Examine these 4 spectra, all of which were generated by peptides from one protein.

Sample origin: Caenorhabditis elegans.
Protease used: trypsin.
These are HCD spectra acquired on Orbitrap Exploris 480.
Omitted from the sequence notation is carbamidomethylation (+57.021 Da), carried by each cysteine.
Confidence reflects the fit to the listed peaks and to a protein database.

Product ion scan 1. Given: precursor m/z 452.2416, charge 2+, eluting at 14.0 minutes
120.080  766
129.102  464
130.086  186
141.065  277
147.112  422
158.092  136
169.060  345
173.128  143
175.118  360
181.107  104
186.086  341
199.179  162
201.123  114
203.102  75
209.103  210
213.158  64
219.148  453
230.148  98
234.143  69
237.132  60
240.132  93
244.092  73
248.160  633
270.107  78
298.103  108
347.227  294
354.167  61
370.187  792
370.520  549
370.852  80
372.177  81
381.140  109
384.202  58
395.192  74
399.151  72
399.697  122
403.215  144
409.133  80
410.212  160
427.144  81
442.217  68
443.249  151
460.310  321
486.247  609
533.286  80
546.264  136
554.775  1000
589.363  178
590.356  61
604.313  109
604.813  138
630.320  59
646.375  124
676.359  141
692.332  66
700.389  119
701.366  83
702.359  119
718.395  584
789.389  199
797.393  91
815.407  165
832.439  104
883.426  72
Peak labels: y2 248.160 | y6 718.395 | y1-H2O 129.102 | y1 147.112 | b2-NH3 169.060 | b2 186.086 | y4 460.310 | y3 347.227 | y1-NH3 130.086 | y7-NH3 815.407 | ELVT internal 443.249 | a2 158.092 | y6-H2O 700.389 | b3-NH3 298.103 | y7 832.439 | y2-H2O 230.148 | y6-NH3 701.366 | EEL internal 372.177 | b4-NH3 427.144 | EEL-H2O internal 354.167
First choice: ANEELVTK (0.99)

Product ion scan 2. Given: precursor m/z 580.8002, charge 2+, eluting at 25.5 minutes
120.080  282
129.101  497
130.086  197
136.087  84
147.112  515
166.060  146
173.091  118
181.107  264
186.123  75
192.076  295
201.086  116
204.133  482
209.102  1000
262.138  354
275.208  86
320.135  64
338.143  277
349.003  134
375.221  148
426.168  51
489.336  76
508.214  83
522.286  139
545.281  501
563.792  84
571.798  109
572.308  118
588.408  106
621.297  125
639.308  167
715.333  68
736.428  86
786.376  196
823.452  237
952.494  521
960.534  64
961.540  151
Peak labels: b2 209.102 | y8 952.494 | y1 147.112 | y9 2+ 545.281 | y1-H2O 129.101 | y2 262.138 | immonium F 120.080 | b3 338.143 | a2 181.107 | y7 823.452 | y1-NH3 130.086 | b7 786.376 | b6 639.308 | y3 375.221 | y4 522.286 | b6-H2O 621.297 | p-H2O 2+ 571.798 | y6 736.428 | b5-H2O 508.214 | b3-H2O 320.135
First choice: AHESTIFIDK (0.99)

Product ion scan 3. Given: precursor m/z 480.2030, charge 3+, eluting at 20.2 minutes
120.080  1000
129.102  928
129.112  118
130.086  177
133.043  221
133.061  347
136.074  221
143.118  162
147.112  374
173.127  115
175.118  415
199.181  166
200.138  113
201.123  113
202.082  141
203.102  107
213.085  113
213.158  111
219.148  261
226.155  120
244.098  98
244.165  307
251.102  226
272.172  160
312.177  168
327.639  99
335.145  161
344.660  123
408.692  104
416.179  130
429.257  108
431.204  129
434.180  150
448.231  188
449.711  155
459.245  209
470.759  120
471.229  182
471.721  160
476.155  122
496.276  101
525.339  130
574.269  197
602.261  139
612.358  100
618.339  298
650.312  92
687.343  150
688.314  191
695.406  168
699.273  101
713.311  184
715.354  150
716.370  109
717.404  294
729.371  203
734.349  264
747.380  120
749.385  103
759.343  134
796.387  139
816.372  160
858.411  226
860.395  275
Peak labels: immonium F 120.080 | y1 175.118 | a1 133.043 | y3 459.245 | y4 574.269 | y5 688.314 | y2 312.177 | y7 816.372 | y5 2+ 344.660 | b4 476.155 | immonium R 129.112 | y7 2+ 408.692
First choice: CNSNFGANDFHR (0.99)

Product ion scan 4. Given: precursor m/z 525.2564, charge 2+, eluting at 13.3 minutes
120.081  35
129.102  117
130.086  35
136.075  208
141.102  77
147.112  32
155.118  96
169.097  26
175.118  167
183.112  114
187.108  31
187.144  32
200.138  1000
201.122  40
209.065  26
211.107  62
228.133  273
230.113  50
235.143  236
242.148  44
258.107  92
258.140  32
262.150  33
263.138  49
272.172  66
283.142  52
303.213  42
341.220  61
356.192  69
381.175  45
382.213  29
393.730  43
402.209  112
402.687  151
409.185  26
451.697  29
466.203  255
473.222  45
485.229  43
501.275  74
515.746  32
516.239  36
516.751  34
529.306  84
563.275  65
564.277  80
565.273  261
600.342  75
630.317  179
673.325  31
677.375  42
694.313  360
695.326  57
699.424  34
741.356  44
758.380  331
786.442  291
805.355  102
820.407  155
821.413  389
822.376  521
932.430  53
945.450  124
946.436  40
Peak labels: a2 200.138 | y7 822.376 | y6 694.313 | y7-CH4SO 758.380 | b2 228.133 | y5 565.273 | y4 466.203 | y6-CH4SO 630.317 | y1 175.118 | y7-H2O 2+ 402.687 | y4-CH4SO 402.209 | y7-NH3 805.355 | QE internal 258.107 | y5-CH4SO 501.275 | b3 356.192 | b2-NH3 211.107 | y5 2+ 283.142 | QE-CO internal 230.113 | IQ internal 242.148 | b4 485.229 | p-H2O 2+ 516.239 | y2 262.150 | y3 409.185
First choice: NIQEVGM[Oxidation]SR (0.99)

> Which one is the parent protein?
E3 ubiquitin-protein ligase bre-1 (rfp-1, P34537).

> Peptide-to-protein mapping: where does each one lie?
AHESTIFIDK (160-169), ANEELVTK (665-672), NIQEVGMSR (697-705), CNSNFGANDFHR (823-834).

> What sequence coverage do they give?
Coverage by residue: 39 of 837 (5%).